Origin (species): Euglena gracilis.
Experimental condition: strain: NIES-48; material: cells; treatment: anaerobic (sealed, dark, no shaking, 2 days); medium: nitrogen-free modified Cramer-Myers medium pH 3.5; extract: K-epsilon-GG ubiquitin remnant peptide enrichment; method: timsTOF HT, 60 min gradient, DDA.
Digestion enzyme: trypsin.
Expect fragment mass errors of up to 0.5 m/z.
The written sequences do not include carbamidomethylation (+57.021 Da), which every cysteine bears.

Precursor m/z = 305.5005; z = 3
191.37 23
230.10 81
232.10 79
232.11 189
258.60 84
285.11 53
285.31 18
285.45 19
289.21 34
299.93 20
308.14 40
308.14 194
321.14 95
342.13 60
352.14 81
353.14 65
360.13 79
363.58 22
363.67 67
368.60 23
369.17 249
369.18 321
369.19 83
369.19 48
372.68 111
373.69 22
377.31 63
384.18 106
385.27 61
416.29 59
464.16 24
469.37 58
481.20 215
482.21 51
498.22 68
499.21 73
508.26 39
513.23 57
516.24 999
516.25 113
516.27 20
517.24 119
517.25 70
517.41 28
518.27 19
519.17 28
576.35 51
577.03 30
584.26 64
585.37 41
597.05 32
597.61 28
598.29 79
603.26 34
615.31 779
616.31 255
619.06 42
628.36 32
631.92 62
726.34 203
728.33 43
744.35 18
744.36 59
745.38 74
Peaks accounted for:
y2	232.11
y4^2+	258.60
y5^2+	308.14
b6^2+	342.13
y3-NH3	352.14
y3	369.18
y6^2+	372.68
y4	516.24
y5	615.31
y5 13C	616.31
y6-H2O	726.34
y6	744.36
Peptide matches:
- VAEVFHGR, confident, 99%
Mass error: +2.9 ppm
Bond coverage: 5 of 7
Measured neutral mass: 913.480 Da